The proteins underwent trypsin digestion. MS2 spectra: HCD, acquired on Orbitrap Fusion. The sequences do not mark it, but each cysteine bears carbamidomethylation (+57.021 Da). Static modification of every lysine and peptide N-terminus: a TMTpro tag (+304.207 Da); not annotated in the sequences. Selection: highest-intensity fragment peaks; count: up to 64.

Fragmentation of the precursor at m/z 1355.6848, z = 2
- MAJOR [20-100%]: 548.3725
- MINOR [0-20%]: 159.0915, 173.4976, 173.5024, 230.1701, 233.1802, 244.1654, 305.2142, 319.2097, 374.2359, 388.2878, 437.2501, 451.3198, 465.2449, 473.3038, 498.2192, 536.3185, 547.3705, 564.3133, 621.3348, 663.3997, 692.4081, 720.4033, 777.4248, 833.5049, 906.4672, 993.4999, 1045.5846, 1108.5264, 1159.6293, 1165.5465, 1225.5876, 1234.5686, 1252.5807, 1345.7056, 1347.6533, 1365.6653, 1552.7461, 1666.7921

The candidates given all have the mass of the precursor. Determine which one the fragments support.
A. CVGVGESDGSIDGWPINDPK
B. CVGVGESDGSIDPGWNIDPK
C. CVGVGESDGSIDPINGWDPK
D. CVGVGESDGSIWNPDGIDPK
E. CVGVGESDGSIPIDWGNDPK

The answer is D. Totals of matched b and y ions: 15 for A, 15 for B, 15 for C, 18 for D and 15 for E.

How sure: 99%
Peaks accounted for: [(451.32, "y1"), (548.37, "y2"), (663.40, "y3"), (833.50, "y5"), (1045.58, "y7"), (1159.63, "y8"), (1345.71, "y9"), (465.24, "b1"), (564.31, "b2"), (621.33, "b3"), (720.40, "b4"), (777.42, "b5"), (906.47, "b6"), (993.50, "b7"), (1108.53, "b8"), (1165.55, "b9"), (1252.58, "b10"), (1365.67, "b11"), (1234.57, "b10-18"), (1347.65, "b11-18"), (437.25, "a1"), (536.32, "a2"), (692.41, "a4"), (498.22, "PDGID internal"), (159.09, "immonium W"), (305.21, "cleaved tag")]